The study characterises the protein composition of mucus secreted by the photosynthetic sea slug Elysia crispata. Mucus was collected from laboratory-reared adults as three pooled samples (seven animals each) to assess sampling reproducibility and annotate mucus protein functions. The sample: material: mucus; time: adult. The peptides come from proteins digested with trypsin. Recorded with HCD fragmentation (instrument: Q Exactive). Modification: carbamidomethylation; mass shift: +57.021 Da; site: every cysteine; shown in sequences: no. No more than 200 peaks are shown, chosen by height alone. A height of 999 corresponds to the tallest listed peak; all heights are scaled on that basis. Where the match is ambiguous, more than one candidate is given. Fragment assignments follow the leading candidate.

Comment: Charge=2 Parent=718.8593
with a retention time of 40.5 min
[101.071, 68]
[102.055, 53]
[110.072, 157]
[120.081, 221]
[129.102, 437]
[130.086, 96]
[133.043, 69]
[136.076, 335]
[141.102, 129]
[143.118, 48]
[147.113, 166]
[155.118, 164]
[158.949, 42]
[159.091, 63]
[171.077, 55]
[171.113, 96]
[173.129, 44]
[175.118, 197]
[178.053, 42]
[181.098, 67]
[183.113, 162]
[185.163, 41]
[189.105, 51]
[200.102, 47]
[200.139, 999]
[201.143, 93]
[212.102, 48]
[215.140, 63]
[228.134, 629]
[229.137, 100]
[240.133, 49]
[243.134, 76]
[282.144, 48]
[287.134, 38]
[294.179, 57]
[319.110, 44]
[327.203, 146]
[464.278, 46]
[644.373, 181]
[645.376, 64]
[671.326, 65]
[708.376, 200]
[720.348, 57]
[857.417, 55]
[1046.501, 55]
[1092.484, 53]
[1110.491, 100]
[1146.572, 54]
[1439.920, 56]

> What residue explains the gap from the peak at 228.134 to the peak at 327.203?
The residue mass of valine (V) is 99.068, which matches the gap of 99.069.

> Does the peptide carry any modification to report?
Yes, list oxidation on M9.

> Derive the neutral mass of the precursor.
Take the m/z, subtract 1.00728, multiply what remains by 2, and you get 1435.704 Da.

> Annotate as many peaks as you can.
imm F = 120.081, y1-H2O+ = 129.102, y1-NH3+ = 130.086, VA-CO internal = 143.118, y1+ = 147.113, VA internal = 171.113, a2+ = 200.139, a2+ 13C = 201.143, b2+ = 228.134, b2+ 13C = 229.137, y2+ = 294.179, b3+ = 327.203, y6-CH4SO+ = 644.373, y6-CH4SO+ 13C = 645.376, y6+ = 708.376

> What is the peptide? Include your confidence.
{"NIVATDDPM[+15.9949]VAFK": 0.99}

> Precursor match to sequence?
Against the calculated m/z of 718.8581, the error is +1.6 ppm.

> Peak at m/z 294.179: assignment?
m/z 294.179 is labelled y2+, which refers to the last 2 residues (FK), charge 1+.

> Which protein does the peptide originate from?
Malate dehydrogenase (RRG08_027154, A0AAE1D625), residues 67 to 79.